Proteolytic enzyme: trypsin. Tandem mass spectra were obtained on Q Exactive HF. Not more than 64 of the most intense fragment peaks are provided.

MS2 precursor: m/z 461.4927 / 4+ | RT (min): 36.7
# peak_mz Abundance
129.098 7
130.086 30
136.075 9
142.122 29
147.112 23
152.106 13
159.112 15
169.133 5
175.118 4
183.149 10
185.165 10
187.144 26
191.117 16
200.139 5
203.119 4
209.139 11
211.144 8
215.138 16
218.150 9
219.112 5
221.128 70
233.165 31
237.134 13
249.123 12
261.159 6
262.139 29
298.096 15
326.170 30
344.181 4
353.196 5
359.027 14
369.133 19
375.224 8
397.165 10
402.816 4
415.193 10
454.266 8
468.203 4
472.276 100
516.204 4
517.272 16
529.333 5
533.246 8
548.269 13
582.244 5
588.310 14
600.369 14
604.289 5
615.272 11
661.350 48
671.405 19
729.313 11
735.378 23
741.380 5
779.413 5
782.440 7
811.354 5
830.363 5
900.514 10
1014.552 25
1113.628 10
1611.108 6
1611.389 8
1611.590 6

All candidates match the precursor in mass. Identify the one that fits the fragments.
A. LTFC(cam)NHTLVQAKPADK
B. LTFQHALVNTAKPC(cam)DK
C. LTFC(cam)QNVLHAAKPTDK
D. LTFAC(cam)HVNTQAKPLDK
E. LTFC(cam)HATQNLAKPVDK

Choice D, LTFAC(cam)HVNTQAKPLDK.

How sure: confident
Ions assigned: 472.276 -> y4, 130.086 -> y1-17, 326.170 -> int(PLD), 262.139 -> y2, 187.144 -> a2, 1014.552 -> y9, 147.112 -> y1, 671.405 -> y6, 369.133 -> int(AC(cam)H), 215.138 -> b2, 600.369 -> y5, 397.165 -> int(C(cam)HV), 1113.628 -> y10, 900.514 -> y8, 415.193 -> int(NTQA), 454.266 -> y4-18, 375.224 -> y3, 782.440 -> y7-17, 741.380 -> y13^2, 468.203 -> int(AC(cam)HV), 516.204 -> int(FAC(cam)H)